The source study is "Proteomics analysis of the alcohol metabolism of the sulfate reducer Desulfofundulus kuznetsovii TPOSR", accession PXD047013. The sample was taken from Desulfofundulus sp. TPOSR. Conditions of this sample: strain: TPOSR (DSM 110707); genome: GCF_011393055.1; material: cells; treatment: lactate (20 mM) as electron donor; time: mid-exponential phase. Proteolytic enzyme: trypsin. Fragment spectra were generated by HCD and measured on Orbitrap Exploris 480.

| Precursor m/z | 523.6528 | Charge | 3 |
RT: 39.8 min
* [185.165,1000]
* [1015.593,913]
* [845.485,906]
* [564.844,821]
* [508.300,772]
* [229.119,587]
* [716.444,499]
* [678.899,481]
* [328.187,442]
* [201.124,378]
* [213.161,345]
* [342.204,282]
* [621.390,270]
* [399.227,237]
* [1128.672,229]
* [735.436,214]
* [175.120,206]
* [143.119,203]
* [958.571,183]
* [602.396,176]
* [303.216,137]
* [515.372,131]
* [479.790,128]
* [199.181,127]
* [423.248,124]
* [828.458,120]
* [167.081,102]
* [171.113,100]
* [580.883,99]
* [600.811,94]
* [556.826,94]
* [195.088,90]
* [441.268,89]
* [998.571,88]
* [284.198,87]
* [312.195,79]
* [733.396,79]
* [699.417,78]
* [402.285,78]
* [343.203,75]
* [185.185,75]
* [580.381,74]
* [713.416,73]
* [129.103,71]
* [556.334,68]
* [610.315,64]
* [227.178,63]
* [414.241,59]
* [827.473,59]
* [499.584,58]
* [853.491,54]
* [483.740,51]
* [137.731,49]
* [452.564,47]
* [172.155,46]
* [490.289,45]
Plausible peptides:
* VLDLLGIENSLVKR, probability 99%
Modified residues: none; Chemical formula: C70H125N19O21; Precursor mass error: +4.3 ppm; Intensity explained: 88%; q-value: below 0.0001; From protein: Flavin prenyltransferase UbiX (ubiX, A0A1M6A7S6); Position in protein: 168-181; Precursor neutral mass: 1567.937 Da
Peak assignments:
143.119,LG-CO internal
171.113,LG internal
175.120,y1+
185.165,a2+
199.181,LL-CO internal
201.124,SL internal
213.161,b2+
227.178,LL internal
229.119,LD internal
284.198,LLG internal
303.216,y2+
328.187,b3+
342.204,LDL internal
399.227,DLLG internal
402.285,y3+
414.241,y7-H2O++
423.248,y7++
441.268,b4+
479.790,y8++
508.300,y9++
515.372,y4+
556.334,y10-NH3++
564.844,y10++
602.396,y5+
621.390,y11++
678.899,y12++
699.417,y6-NH3+
716.444,y6+
735.436,y13++
827.473,y7-H2O+
828.458,y7-NH3+
845.485,y7+
958.571,y8+
998.571,y9-NH3+
1015.593,y9+
1128.672,y10+